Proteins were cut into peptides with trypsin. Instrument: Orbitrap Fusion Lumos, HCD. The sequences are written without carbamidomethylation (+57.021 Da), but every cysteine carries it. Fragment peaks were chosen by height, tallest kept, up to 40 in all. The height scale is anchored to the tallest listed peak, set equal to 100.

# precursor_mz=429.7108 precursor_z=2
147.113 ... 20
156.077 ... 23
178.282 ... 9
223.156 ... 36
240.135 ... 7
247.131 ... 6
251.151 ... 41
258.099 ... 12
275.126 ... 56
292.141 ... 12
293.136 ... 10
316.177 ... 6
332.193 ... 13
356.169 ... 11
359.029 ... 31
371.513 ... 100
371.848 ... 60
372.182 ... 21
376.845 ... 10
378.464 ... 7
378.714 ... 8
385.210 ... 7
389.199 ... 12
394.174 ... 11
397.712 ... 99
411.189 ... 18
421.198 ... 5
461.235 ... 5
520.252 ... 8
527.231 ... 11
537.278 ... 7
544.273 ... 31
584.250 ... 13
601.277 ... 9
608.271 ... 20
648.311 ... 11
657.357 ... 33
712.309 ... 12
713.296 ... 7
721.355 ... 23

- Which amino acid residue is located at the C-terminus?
  K (lysine).

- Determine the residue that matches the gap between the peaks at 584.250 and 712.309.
  For a gap of 128.059, the match is glutamine (Q), with residue mass 128.059.

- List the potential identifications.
  HLM[+15.9949]EGQK (confident, 99%)

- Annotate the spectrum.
  397.71 precursor-CH4SO++, 251.15 b2, 223.16 a2, 657.36 y6-CH4SO, 544.27 y5-CH4SO, 721.36 y6, 608.27 y5, 147.11 y1, 332.19 y3, 584.25 b5, 712.31 b6, 527.23 b4, 648.31 b6-CH4SO, 520.25 b5-CH4SO, 421.20 precursor-NH3++, 461.24 y4

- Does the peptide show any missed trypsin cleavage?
  No.